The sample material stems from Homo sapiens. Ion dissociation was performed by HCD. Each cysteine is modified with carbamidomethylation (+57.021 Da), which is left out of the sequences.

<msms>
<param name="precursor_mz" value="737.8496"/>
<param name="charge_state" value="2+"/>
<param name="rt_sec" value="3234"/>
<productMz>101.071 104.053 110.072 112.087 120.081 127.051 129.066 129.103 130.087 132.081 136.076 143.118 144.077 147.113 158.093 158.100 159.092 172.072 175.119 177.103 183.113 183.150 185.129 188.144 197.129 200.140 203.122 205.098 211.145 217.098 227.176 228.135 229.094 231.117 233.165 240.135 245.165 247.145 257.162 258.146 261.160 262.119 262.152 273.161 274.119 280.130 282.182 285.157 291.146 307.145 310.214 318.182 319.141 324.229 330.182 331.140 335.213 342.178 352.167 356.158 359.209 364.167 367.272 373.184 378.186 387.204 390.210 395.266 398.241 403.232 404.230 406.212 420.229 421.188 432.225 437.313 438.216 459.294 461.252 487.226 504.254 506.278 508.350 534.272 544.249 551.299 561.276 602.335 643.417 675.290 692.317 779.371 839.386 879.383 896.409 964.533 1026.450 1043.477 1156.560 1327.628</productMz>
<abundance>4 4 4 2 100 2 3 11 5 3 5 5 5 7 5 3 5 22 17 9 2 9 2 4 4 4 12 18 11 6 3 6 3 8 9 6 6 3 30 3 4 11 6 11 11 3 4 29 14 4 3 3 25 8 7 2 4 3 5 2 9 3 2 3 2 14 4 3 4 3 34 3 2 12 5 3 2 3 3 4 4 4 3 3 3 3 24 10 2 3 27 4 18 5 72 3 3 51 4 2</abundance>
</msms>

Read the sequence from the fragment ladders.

Precursor (2+) at m/z 737.8496: neutral mass 1473.685 Da.

We read the y series from the C-terminus, starting from water plus a proton (19.018):
y1 175.119: +156.101 = R
y2 262.152: +87.033 = S
y3 390.210: +128.058 = Q
y4 504.254: +114.044 = N
y5 561.276: +57.022 = G
y6 692.317: +131.041 = M
y7 839.386: +147.069 = F
y8 896.409: +57.023 = G
y9 1043.477: +147.068 = F
y10 1156.560: +113.083 = L/I
y 1327.628: +171.068 = possibly G + N
Taking the last y ion from MH+ leaves 147.06 = F

The b ladder begins at 1.007 (a proton) and is read from the N-terminus:
b2 205.098: +204.091 = possibly F + G
b3 262.119: +57.021 = G
b4 319.141: +57.022 = G
b5 432.225: +113.084 = L/I

Given the precursor mass, the b ion at 205.098 and the y ion at 1327.628 break bonds that are 57.03 apart: G

The matched sequence, FGGGLFGFMGNQSR, has a theoretical mass of 1473.682 Da. The masses do not tell L from I, so that choice is not read from the ladders.

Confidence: 99%
Fragment assignments: imm. Q 101.071, imm. M 104.053, imm. R-17 112.087, imm. F 120.081, internal GN-28 144.077, y(1)-17 158.093, internal GN 172.072, y(1) 175.119, a(2) 177.103, b(2) 205.098, internal GGL 228.135, internal LF-28 233.165, internal LF 261.160, b(3) 262.119, y(2) 262.152, internal GGGL 285.157, a(4) 291.146, internal GLF 318.182, b(4) 319.141, internal FGF 352.167, y(3)-17 373.184, y(3) 390.210, a(5) 404.230, b(5) 432.225, y(4)-17 487.226, y(4) 504.254, y(5)-17 544.249, y(5) 561.276, y(6)-17 675.290, y(6) 692.317, y(7) 839.386, y(8)-17 879.383, y(8) 896.409, y(9)-17 1026.450, y(9) 1043.477, y(10) 1156.560, y(13) 1327.628